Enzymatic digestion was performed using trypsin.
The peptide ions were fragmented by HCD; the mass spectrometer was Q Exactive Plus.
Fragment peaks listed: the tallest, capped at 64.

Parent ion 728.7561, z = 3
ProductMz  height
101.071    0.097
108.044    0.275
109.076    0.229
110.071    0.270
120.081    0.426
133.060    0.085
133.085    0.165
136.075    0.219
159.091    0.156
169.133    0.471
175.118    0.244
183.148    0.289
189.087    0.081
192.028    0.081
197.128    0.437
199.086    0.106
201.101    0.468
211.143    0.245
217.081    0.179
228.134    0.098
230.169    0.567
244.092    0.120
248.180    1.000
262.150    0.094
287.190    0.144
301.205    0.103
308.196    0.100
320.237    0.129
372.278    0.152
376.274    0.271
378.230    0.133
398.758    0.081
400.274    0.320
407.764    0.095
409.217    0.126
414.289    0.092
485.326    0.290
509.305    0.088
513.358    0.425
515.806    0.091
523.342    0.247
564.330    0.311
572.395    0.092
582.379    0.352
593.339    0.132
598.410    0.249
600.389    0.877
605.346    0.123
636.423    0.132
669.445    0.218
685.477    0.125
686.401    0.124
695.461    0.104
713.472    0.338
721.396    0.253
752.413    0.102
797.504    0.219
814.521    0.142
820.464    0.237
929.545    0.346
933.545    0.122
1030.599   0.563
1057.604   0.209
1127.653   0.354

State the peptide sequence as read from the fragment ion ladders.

Precursor neutral mass is 2183.246 Da (m/z 728.7561, charge state 3+).

y series, read from the C-terminus, beginning at water plus a proton (19.018):
y1 175.118: +156.100 = R
y2 262.150: +87.032 = S
y3 409.217: +147.067 = F
y5 593.339: +184.122 = a gap (could be A + L/I, in either order)
y6 721.396: +128.057 = Q
y7 820.464: +99.068 = V
y8 933.545: +113.081 = L/I
y9 1030.599: +97.054 = P
y10 1127.653: +97.054 = P
Subtract the last y ion from the whole peptide (MH+): 1056.60 = a gap that this step does not resolve

From the N-terminus, the b series, with one proton (1.007) as its origin:
b1 287.190: +286.183 = G with the terminal +229.16
b2 400.274: +113.084 = L/I
b3 513.358: +113.084 = L/I
b4 600.389: +87.031 = S
b5 713.472: +113.083 = L/I
b6 814.521: +101.049 = T
b7 929.545: +115.024 = D
b8 1057.604: +128.059 = Q

Combined: [TMT6plex]-GLLSLTDQPPLVQ[184.122 Da]FSR. These steps give only the mass of each gap. Read L as L or I.

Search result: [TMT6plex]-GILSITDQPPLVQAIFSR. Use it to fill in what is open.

- AI: calculated 184.121, observed 184.122
The whole peptide comes to 2183.252 Da, against 2183.246 measured.

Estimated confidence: 0.99
Fragment annotation: 175.118 -> y1 +R, 262.150 -> y2 +S, 409.217 -> y3 +F, 593.339 -> y5 +AI, 721.396 -> y6 +Q, 820.464 -> y7 +V, 933.545 -> y8 +L, 1030.599 -> y9 +P, 515.806 -> y9^2+, 1127.653 -> y10 +P, 564.330 -> y10^2+, 287.190 -> b1 +[TMT6plex]-G, 400.274 -> b2 +I, 513.358 -> b3 +L, 600.389 -> b4 +S, 713.472 -> b5 +I, 814.521 -> b6 +T, 929.545 -> b7 +D, 1057.604 -> b8 +Q, 582.379 -> b4-18, 695.461 -> b5-18, 372.278 -> a2, 572.395 -> a4, 685.477 -> a5, 183.148 -> internal PL-28, 189.087 -> internal TD-28, 211.143 -> internal PL, 217.081 -> internal TD, 228.134 -> internal VQ, 244.092 -> internal DQ, 308.196 -> internal PPL, 509.305 -> internal PLVQA, 101.071 -> imm(Q), 120.081 -> imm(F), 230.169 -> whole tag